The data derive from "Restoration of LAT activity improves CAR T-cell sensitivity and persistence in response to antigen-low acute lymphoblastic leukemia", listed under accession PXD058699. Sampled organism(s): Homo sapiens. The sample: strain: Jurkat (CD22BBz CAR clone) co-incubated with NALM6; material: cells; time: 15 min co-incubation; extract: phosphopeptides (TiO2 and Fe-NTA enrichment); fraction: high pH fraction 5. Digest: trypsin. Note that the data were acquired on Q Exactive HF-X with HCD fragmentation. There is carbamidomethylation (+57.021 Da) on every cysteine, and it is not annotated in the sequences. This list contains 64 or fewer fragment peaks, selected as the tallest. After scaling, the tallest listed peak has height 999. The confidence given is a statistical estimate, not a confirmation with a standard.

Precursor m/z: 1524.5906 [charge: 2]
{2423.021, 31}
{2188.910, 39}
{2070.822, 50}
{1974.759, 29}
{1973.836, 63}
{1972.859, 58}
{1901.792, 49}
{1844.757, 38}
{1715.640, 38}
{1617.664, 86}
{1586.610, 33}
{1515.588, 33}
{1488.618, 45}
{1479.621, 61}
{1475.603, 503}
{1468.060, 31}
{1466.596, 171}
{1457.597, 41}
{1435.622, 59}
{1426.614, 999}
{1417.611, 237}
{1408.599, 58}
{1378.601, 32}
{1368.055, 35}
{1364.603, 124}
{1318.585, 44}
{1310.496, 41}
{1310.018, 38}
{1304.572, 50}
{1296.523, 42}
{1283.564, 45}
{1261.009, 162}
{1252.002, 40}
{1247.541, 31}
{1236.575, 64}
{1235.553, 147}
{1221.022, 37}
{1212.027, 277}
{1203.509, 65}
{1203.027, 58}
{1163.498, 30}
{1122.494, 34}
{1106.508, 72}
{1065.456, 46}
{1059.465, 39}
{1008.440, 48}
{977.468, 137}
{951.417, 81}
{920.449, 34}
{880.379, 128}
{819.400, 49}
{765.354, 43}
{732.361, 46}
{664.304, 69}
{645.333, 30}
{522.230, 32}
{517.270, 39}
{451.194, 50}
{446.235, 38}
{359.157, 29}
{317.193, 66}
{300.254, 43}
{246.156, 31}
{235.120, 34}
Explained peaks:
- 246.156: y2 +AR
- 317.193: y3 +A
- 446.235: y4 +E
- 517.270: y5 +A
- 645.333: y6 +Q
- 732.361: y7 +S
- 819.400: y8 +S
- 920.449: y9 +T
- 977.468: y10 +G
- 1106.508: y11 +E
- 1364.603: y13 +EE
- 1479.621: y14 +D
- 1310.018: y25^2
- 359.157: b4
- 664.304: b7 +APH
- 765.354: b8 +T
- 880.379: b9 +D
- 951.417: b10 +A
- 1008.440: b11 +G
- 1065.456: b12 +G
- 1122.494: b13 +G
- 1235.553: b14 +L
- 2070.822: y21-H3PO4
- 1261.009: y25-H3PO4^2
- 1296.523: y26-H3PO4^2
- 1304.572: b15-H3PO4
- 1586.610: b17-H3PO4
- 1715.640: b18-H3PO4
- 1475.603: precursor-H3PO4^2
- 1515.588: precursor-H2O^2
- 235.120: PH internal
- 451.194: PHTD internal
- 522.230: PHTDA internal
Assignment: SEAAAPHTDAGGGLS(ph)S(ph)DEEEGTSSQAEAAR (0.99)
PTMs: phosphorylation on S15 and phosphorylation on S16
Molecular formula: C113H180N36O59P2
Calculated mass: 3047.1667 Da
Share of listed intensity explained: 45%
Backbone bonds with an ion: 22 of 29
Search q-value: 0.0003
Protein: DNA repair protein complementing XP-C cells (XPC, Q01831)
Location: 869-898
Precursor neutral mass: 3047.167 Da
Residues the ladder does not order: S1-A4, P6-H7, A29-R30